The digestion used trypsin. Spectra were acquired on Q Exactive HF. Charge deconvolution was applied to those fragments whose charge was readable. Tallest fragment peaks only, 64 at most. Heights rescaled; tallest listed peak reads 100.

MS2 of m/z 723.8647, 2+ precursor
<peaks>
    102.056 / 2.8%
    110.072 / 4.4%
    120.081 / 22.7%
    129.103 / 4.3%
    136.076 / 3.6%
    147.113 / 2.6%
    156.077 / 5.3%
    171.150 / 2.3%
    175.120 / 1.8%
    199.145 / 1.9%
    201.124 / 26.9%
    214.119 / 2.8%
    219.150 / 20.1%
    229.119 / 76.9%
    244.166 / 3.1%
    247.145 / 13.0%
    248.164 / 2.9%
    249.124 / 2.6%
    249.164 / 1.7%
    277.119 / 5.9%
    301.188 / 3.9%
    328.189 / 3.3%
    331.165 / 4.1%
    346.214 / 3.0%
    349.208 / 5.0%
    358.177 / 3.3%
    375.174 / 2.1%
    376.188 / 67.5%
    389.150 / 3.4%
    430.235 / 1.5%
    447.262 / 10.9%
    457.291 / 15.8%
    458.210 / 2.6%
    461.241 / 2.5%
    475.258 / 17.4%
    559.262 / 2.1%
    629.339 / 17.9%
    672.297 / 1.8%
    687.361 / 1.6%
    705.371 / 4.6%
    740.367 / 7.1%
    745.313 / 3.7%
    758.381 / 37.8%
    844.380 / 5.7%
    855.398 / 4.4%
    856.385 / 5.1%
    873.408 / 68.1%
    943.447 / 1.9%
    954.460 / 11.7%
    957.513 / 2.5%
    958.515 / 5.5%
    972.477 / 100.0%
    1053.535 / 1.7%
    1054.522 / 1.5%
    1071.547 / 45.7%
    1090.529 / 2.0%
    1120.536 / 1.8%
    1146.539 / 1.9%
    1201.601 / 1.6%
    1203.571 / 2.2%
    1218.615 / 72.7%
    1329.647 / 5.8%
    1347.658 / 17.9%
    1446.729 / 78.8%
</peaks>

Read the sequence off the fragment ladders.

The precursor appears at m/z 723.8647 with charge 2+; its neutral mass is 1445.715 Da.

y series from the C-terminal end, starting value H2O + H+ (19.018):
y1 147.113: +128.095 = K
y2 244.166: +97.053 = P
y3 301.188: +57.022 = G
y4 457.291: +156.103 = R
y6 629.339: +172.048 = a gap that may be D + G (this step gives no order)
y7 758.381: +129.042 = E
y8 873.408: +115.027 = D
y9 972.477: +99.069 = V
y10 1071.547: +99.070 = V
y11 1218.615: +147.068 = F
y12 1347.658: +129.043 = E
Mass difference, last y ion to MH+: 99.06 = V

b ladder, read from the N-terminal end, beginning with a proton (1.007):
b2 229.119: +228.112 = a gap that may be D + L/I, or E + V, or M + P (this step gives no order)
b3 376.188: +147.069 = F
b4 475.258: +99.070 = V
b ion 1146.539: +671.281 = an open gap
b ion 1203.571: +57.032 = G
From the final b ion to the full peptide (MH+, water subtracted): 225.14 = a gap that may be K + P (this step gives no order)

Partial sequence: VEFVVDE[gap 172.048]RGPK.

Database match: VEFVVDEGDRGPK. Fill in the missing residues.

The gap of 172.048 is GD, calculated 172.048.
Its calculated mass is 1445.715 Da, and the precursor gives 1445.715.

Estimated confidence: 0.99
Ions assigned: Imm-E (102.056), Imm-F (120.081), y1-H2O (129.103), y1 (147.113), int VV-CO (171.150), int VV (199.145), a2 (201.124), int FV-CO (219.150), b2 (229.119), y2 (244.166), int FV (247.145), int EF-CO (249.124), int EF (277.119), y3 (301.188), int FVV (346.214), b3-H2O (358.177), b3 (376.188), a4 (447.262), y4 (457.291), int FVVD (461.241), b4 (475.258), y6 (629.339), y7-H2O (740.367), y7 (758.381), y8-H2O (855.398), y8-NH3 (856.385), y8 (873.408), y9-H2O (954.460), y9 (972.477), y10-H2O (1053.535), y10-NH3 (1054.522), y10 (1071.547), b10 (1146.539), b11 (1203.571), y11 (1218.615), y12-H2O (1329.647), y12 (1347.658), parent (1446.729)